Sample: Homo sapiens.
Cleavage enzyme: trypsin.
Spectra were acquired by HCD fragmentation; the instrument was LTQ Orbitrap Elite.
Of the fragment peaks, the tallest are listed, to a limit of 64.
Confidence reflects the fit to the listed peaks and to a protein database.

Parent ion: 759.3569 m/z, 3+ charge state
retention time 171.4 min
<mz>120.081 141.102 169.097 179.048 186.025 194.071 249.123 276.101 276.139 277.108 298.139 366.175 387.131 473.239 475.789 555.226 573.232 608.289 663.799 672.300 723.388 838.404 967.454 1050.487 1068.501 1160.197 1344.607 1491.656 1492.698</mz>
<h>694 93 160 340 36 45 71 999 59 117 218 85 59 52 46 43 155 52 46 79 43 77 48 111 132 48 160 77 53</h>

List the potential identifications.
  DLHPLFDETFEFLVPAEPC[Carbamidomethyl]	secure, 99%

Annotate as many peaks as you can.
y1 = 179.048; y2 = 276.101; y5 = 573.232; y6 = 672.300; b3 = 366.175; b6 = 723.388; b7 = 838.404; b8 = 967.454; b9 = 1068.501; b10^2 = 608.289; b11 = 1344.607; b12 = 1491.656; y3-H2O = 387.131; y5-H2O = 555.226; b9-H2O = 1050.487; b11-H2O^2 = 663.799; int(PA-CO) = 141.102; int(PA) = 169.097; int(TF) = 249.123; int(PAE) = 298.139; int(PLFD) = 473.239; imm F = 120.081